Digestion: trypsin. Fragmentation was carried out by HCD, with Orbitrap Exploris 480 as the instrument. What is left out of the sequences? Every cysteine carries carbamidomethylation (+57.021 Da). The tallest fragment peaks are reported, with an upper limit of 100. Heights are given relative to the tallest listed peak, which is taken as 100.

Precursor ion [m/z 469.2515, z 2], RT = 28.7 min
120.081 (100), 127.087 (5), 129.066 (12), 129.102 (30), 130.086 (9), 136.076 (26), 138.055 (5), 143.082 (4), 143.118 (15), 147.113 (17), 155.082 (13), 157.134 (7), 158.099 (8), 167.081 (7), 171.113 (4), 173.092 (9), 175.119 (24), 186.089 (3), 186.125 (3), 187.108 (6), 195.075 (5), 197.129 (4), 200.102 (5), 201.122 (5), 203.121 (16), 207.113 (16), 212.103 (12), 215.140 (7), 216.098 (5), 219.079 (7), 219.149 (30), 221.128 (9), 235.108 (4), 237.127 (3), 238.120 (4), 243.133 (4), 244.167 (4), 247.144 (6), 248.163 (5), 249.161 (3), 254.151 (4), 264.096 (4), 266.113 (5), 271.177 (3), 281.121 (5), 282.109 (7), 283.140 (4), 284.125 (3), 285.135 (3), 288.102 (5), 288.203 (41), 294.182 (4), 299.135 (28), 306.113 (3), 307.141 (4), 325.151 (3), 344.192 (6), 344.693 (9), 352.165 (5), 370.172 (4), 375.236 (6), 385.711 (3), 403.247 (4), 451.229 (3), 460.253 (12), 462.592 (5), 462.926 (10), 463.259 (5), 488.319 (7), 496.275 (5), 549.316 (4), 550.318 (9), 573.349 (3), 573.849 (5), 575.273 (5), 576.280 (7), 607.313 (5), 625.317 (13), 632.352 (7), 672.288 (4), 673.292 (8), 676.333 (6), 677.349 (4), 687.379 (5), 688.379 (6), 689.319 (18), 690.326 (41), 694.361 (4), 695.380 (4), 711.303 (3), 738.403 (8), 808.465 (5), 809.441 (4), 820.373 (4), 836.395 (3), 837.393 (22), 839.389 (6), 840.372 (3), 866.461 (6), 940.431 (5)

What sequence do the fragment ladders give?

The precursor at m/z 469.2515 with charge 2+ has a neutral mass of 936.488 Da.

In the y series, reading runs from the C-terminus and begins at water plus a proton (19.018):
y1 147.113: +128.095 = K
y2 294.182: +147.069 = F
y4 496.275: +202.093 = a gap that fits A + M, or T + T (order open)
y5 625.317: +129.042 = E
y6 738.403: +113.086 = L/I
y7 809.441: +71.038 = A
y8 866.461: +57.020 = G
Beyond the last y ion, up to the whole peptide (MH+): 71.03 = A

With a proton (1.007) as the starting point, the b ladder from the N-terminus reads:
b? 129.066: +128.059 = a gap that fits Q, or A + G (order open)
b? 200.102: +71.036 = A

So far the sequence reads AGALE[gap 202.093]FK, with masses in place of the unread parts. L is written for L/I.

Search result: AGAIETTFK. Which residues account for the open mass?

202.093 = TT (calculated 202.095)
The whole peptide comes to 936.492 Da, against 936.488 measured.

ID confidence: confident
Ions assigned: 147.11 y(1), 294.18 y(2), 496.28 y(4), 625.32 y(5), 738.40 y(6), 809.44 y(7), 866.46 y(8), 129.07 b(2), 200.10 b(3), 129.10 y(1)-H2O, 130.09 y(1)-NH3, 607.31 y(5)-H2O, 460.25 prec-H2O++, 120.08 F immonium